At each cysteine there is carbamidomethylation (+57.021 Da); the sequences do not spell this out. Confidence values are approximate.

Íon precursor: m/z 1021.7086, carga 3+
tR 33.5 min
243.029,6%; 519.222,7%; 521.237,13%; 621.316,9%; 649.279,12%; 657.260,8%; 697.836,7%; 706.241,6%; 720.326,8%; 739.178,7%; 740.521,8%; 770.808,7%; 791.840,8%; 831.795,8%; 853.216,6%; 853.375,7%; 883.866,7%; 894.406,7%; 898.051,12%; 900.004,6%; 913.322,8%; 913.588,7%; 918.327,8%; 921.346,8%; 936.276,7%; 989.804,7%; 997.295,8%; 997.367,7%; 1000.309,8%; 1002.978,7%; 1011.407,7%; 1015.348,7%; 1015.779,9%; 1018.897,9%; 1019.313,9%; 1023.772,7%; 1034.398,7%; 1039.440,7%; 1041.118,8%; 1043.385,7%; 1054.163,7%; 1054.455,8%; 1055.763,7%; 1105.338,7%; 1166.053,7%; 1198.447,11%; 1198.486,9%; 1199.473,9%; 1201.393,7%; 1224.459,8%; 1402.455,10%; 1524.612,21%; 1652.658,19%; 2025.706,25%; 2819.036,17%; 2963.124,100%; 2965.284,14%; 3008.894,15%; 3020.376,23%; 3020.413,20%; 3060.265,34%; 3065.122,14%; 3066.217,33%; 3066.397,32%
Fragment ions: 649.28 = y6; 706.24 = y12(2+); 2025.71 = y17; 1198.45 = b10; 1652.66 = b14; 2819.04 = b25-98
Candidates, best first:
  APYQENDGYCPDLELS(+79.97)DS(+79.97)EAESDGNK 0.60
Precursor neutral mass: 3062.104 Da

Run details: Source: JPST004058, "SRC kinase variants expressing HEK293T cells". Source species: Homo sapiens. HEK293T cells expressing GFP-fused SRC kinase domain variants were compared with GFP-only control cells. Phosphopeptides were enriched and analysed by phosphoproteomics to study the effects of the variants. Conditions of this sample: strain: HEK293T; material: cell lysate; extract: TiO2 phosphopeptide enrichment; genotype: GFP only (control). Enzymatic digestion was performed using trypsin.